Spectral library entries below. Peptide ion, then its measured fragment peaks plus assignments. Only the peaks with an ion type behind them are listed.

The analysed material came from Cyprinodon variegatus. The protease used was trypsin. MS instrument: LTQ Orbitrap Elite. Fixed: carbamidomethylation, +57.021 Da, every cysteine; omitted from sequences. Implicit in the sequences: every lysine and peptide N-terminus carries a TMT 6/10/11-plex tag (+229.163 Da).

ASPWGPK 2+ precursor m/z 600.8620
```text
159.092|4 (immonium W)
230.170|100 (tag ion)
273.212|17 (a1)
301.207|23 (b1)
341.163|3 (int PWG)
360.245|15 (a2)
370.229|4 (b2-H2O)
376.276|17 (y1)
388.240|27 (b2)
473.329|46 (y2)
530.350|32 (y3)
643.376|10 (a4)
671.373|7 (b4)
716.428|12 (y4)
728.391|9 (b5)
813.482|22 (y5)
900.515|8 (y6)
```
Chance of being right: 0.99

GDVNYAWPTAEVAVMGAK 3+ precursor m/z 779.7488
```text
136.076|17 (immonium Y)
159.092|48 (immonium W)
171.113|7 (int VA)
181.097|13 (int PT-H2O)
199.107|10 (int PT)
201.087|7 (int AE)
230.170|34 (tag ion)
252.134|11 (int PTA-H2O)
270.145|7 (int PTA)
302.135|5 (int TAE)
359.213|8 (y5-NH3 2+)
371.193|10 (int AEVA)
376.276|22 (y1)
399.188|23 (int PTAE)
402.218|12 (b2)
447.313|13 (y2)
501.286|7 (b3)
504.334|41 (y3)
615.330|59 (b4)
635.375|25 (y4)
734.445|12 (y5)
805.485|13 (y6)
821.436|8 (a6)
849.430|100 (b6)
1007.516|17 (a7)
1035.510|41 (b7)
```
Chance of being right: 0.99

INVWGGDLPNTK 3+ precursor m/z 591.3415
```text
159.092|48 (immonium W)
230.170|100 (tag ion)
315.260|19 (a1)
343.255|28 (b1)
344.716|10 (y4 2+)
376.276|33 (y1)
457.298|74 (b2)
459.311|11 (y2-H2O)
477.323|28 (y2)
528.372|41 (a3)
556.366|58 (b3)
573.357|15 (y3-H2O)
574.341|13 (y3-NH3)
670.407|18 (y4-H2O)
688.414|44 (y4)
971.517|67 (b7)
```
Chance of being right: 0.99